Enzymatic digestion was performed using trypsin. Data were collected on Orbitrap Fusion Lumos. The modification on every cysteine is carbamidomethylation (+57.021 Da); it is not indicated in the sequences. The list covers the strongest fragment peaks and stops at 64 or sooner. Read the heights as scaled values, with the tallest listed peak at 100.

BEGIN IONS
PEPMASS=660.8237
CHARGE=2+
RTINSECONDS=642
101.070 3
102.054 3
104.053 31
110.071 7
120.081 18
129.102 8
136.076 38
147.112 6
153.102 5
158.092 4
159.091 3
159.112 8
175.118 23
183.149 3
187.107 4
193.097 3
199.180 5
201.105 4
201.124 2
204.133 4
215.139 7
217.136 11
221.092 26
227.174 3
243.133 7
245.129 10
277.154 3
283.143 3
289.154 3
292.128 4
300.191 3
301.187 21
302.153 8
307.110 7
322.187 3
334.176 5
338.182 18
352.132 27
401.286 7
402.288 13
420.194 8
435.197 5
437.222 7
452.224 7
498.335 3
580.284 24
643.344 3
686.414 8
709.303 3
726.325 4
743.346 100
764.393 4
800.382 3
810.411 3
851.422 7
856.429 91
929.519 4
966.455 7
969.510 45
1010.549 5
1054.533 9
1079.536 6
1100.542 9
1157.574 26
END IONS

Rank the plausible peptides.
1. YGMLLYQNYR, probability 99%

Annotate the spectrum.
175.118 = y1; 338.182 = y2; 452.224 = y3; 580.284 = y4; 743.346 = y5; 856.429 = y6; 969.510 = y7; 1157.574 = y9; 221.092 = b2; 352.132 = b3; 158.092 = y1-NH3; 435.197 = y3-NH3; 726.325 = y5-NH3; 193.097 = a2; 199.180 = internal LL-CO; 217.136 = internal ML-CO; 227.174 = internal LL; 245.129 = internal ML; 277.154 = internal LY; 292.128 = internal YQ; 302.153 = internal GML; 101.070 = imm. Q; 104.053 = imm. M; 136.076 = imm. Y

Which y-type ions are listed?
y1, y2, y3, y4, y5, y6, y7 and y9.

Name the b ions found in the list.
b2 and b3.

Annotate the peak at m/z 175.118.
What appears at m/z 175.118 is y1, namely the last residue (R), charge 1+.

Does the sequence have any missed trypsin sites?
No site was missed.